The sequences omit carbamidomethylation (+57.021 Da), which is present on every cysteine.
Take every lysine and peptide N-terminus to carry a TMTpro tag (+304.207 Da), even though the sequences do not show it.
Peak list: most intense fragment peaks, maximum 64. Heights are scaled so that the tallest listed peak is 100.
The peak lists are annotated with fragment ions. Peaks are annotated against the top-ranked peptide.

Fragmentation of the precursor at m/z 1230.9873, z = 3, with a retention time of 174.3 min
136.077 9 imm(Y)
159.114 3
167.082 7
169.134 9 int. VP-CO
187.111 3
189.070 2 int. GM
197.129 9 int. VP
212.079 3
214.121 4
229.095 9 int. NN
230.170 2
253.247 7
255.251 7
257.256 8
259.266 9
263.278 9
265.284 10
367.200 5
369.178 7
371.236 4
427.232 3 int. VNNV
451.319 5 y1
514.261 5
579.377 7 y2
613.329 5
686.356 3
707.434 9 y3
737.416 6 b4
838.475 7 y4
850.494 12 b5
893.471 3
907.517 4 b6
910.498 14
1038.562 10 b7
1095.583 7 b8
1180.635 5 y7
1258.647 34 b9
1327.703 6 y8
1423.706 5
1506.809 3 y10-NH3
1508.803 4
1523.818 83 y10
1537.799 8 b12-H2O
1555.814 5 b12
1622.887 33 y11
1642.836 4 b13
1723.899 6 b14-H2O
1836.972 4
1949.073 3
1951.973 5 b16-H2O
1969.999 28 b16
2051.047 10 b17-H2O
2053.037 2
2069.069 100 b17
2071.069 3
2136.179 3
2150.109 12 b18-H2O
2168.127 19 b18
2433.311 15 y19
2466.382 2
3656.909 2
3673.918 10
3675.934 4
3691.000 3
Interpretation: FDGILGMGYPSISVNNVVPVFDNLMQQK 99%
Mods: only the fixed ones | Theoretical neutral mass: 3689.9447 Da | Explained intensity: 75% | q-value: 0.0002 | Protein: Cathepsin D (Ctsd, G3I4W7) | Residues whose order the peaks leave open: F1-I4, P10-I12, V14-N16, P19-V20, D22-L24

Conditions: Species sampled: Cricetulus griseus. The peptides come from proteins digested with trypsin. The instrument used was timsTOF Pro.